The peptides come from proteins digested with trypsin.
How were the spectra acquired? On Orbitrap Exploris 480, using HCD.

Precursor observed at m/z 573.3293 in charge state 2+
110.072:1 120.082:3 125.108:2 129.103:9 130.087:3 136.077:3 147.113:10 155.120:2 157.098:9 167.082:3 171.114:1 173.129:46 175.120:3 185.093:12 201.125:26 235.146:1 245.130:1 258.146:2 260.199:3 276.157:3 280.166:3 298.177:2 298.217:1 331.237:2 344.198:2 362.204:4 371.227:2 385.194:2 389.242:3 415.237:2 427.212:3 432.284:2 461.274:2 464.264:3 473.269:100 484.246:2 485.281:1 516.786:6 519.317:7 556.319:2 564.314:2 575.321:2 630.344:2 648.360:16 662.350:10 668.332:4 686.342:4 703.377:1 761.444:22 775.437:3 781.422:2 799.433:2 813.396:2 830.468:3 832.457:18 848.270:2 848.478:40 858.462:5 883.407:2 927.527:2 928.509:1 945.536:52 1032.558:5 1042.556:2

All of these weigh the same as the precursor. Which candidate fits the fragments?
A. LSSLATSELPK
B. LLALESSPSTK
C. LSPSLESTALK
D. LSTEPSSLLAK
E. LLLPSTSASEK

The answer is LSPSLESTALK, option C. Looking at matched b and y ions, we get 6 for A, 4 for B, 14 for C, 8 for D and 4 for E.

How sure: very high
Peak assignments: 129.10 is y1-H2O, 130.09 is y1-NH3, 147.11 is y1, 157.10 is internal SP-CO, 167.08 is internal SP-H2O, 173.13 is a2, 185.09 is internal SP, 201.13 is b2, 260.20 is y2, 280.17 is b3-H2O, 298.18 is b3, 331.24 is y3, 432.28 is y4, 464.26 is y9-H2O++, 473.27 is y9++, 516.79 is y10++, 519.32 is y5, 630.34 is y6-H2O, 648.36 is y6, 761.44 is y7, 830.47 is y8-H2O, 848.48 is y8, 927.53 is y9-H2O, 928.51 is y9-NH3, 945.54 is y9, 1032.56 is y10
Looks chimeric with: TVLGLSNVSQK, 2+, precursor 573.33. Ions: 362.20 is y3, 461.27 is y4, 575.32 is y5, 662.35 is y6, 775.44 is y7, 832.46 is y8